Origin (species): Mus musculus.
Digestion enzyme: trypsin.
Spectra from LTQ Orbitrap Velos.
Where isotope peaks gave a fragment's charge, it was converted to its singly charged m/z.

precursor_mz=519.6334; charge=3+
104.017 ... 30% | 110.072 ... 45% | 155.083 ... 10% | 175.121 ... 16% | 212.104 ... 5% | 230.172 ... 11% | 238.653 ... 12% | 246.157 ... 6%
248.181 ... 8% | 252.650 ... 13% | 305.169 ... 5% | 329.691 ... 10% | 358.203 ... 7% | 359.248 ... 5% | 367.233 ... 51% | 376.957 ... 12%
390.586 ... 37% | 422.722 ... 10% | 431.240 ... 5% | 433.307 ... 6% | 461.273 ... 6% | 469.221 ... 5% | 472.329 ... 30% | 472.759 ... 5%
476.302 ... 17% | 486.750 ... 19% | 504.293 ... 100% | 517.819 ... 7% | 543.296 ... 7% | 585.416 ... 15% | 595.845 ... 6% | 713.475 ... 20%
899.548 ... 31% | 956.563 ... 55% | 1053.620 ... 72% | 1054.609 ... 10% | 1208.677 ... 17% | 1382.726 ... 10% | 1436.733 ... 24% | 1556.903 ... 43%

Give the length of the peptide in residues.
The peptide is 12 residues long.

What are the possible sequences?
(tmt)-HHPGGEQLLLAR 0.99

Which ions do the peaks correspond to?
y1 +R 175.121
y2 +A 246.157
y3 +L 359.248
y4 +L 472.329
y5 +L 585.416
y6 +Q 713.475
y8 +GE 899.548
y9 +G 956.563
y10 +P 1053.620
y11^2 +H 595.845
b1 +(tmt)-H 367.233
b2 +H 504.293
b2^2 252.650
b4^2 +PG 329.691
b5^2 +G 358.203
b6^2 +E 422.722
b7^2 +Q 486.750
b8^2 +L 543.296
a2 476.302
prec 1556.903
int. PG 155.083
int. PGG 212.104
immonium H 110.072
whole tag 230.172

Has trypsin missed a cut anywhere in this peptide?
No.

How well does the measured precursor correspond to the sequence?
The calculated value is m/z 519.6335, and the resulting error is -0.1 ppm.

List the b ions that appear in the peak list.
b1, b2, b4, b5, b6, b7 and b8.

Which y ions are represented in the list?
y1, y2, y3, y4, y5, y6, y8, y9, y10 and y11.